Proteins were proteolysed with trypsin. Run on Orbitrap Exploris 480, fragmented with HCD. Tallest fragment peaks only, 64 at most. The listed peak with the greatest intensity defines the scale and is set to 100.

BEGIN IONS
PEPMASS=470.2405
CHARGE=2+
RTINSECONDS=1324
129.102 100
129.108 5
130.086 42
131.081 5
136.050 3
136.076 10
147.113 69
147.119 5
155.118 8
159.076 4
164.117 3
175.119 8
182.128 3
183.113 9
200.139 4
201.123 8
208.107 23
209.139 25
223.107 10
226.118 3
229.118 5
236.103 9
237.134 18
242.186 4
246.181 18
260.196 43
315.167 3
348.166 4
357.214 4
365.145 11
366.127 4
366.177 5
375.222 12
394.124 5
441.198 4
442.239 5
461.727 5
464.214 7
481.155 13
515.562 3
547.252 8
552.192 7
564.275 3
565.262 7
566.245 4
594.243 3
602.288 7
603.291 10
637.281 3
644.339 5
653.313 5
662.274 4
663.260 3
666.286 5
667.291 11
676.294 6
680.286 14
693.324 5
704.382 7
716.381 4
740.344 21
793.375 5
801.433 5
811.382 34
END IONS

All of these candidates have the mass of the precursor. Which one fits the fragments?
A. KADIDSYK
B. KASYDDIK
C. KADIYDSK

B, sequence KASYDDIK. The b and y ion matches total 6 for A, 10 for B and 6 for C.

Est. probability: 0.99
Assignments: 129.102 = y1-H2O | 130.086 = y1-NH3 | 131.081 = int(AS-CO) | 136.076 = immonium Y | 147.113 = y1 | 159.076 = int(AS) | 182.128 = b2-H2O | 183.113 = b2-NH3 | 200.139 = b2 | 201.123 = int(DI-CO) | 229.118 = int(DI) | 242.186 = y2-H2O | 260.196 = y2 | 357.214 = y3-H2O | 366.127 = int(SYD) | 375.222 = y3 | 394.124 = int(YDD) | 461.727 = precursor-NH3++ | 481.155 = int(SYDD) | 547.252 = b5-H2O | 565.262 = b5 | 653.313 = y5 | 662.274 = b6-H2O | 663.260 = b6-NH3 | 680.286 = b6 | 740.344 = y6 | 793.375 = b7 | 811.382 = y7